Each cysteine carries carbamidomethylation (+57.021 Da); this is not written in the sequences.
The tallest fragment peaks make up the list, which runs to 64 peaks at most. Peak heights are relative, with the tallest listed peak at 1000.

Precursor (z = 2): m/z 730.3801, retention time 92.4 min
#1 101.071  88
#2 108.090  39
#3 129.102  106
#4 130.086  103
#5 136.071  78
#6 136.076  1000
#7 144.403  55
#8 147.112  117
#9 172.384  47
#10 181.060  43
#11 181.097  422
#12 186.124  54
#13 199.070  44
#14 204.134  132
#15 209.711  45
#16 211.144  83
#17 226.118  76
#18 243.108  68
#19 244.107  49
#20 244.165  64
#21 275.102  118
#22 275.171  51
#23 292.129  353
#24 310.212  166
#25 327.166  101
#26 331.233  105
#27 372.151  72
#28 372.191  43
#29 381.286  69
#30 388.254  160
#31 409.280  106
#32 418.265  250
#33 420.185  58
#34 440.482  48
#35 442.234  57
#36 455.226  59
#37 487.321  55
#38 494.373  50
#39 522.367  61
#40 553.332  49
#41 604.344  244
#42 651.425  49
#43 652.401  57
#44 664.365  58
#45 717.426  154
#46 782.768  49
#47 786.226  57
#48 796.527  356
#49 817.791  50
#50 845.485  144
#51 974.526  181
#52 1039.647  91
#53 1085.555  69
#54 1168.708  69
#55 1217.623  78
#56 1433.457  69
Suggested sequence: GSVNQEQLWSALK
Est. probability: 0.99
Error: -0.7 ppm
Intensity explained: 26%
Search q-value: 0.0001
Protein match: allantoinase (zgc:103559, A0A671VRV0)
Protein positions: 303-315
Taxon: Sparus aurata
Neutral mass: 1458.746 Da
Order not shown by the fragments: G1-Q5, A11-L12
Interpreted peaks:
101.071,imm(Q)
129.102,y1-H2O
130.086,y1-NH3
147.112,y1
226.118,b3-H2O
331.233,y3
372.151,int(NQE)
418.265,y4
604.344,y5
717.426,y6
845.485,y7
974.526,y8
1085.555,y9-NH3
Likely co-fragmented peptide: YQQSGVPLVVLAGK, 2+, precursor 729.92. Ions: y2 204.134, y3 275.171, b2 292.129, y4 388.254, b3 420.185, y5 487.321, y8 796.527, y11 1039.647

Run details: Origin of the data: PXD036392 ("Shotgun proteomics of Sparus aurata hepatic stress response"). This one is from Sparus aurata. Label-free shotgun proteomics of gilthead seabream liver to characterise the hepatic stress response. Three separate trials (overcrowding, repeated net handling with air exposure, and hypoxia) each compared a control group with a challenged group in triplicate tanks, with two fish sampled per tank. Sample conditions: material: liver; trial: hypoxia; time: 48 h. Enzyme used for proteolysis: trypsin. The spectra were recorded on Q Exactive.